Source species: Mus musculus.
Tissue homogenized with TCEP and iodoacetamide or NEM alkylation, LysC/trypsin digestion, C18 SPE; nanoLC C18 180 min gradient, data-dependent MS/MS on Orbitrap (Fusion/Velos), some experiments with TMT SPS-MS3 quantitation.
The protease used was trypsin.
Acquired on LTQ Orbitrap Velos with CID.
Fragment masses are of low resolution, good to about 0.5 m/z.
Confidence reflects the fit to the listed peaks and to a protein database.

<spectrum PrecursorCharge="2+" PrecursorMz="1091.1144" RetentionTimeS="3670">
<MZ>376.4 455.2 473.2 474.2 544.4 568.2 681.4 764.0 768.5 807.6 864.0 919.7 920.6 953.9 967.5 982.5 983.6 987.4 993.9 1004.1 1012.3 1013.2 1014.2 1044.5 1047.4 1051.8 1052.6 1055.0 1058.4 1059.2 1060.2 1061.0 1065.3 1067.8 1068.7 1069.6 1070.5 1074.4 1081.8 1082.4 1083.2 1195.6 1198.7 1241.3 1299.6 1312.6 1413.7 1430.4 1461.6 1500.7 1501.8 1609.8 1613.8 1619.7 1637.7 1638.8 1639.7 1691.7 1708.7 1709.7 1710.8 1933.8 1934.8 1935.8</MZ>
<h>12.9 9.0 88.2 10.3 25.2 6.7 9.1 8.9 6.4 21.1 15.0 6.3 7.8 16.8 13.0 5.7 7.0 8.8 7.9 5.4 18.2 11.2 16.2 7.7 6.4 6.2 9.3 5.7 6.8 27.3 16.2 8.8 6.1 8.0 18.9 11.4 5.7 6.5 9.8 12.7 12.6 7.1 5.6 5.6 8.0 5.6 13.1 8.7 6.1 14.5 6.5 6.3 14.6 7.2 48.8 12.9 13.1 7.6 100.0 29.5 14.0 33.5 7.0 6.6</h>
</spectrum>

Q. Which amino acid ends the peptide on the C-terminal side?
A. Lysine, K.

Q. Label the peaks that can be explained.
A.
m/z 455.2: y2-H2O
m/z 473.2: y2
m/z 474.2: y2 13C
m/z 544.4: y3
m/z 681.4: y4
m/z 768.5: y5
m/z 983.6: y7
m/z 1052.6: y8-H2O
m/z 1198.7: b8
m/z 1312.6: b9
m/z 1413.7: b10
m/z 1500.7: b11
m/z 1501.8: b11 13C
m/z 1609.8: a12
m/z 1619.7: b12-H2O
m/z 1637.7: b12
m/z 1638.8: b12 13C
m/z 1691.7: b13-NH3
m/z 1708.7: b13
m/z 1709.7: b13 13C

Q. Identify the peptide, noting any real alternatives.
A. (+229.16)-C(+125.05)ILLSNLSNTSHAPK(+229.16) (confident)

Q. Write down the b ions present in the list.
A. b8, b9, b10, b11, b12 and b13.

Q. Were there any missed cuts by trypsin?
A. No missed sites.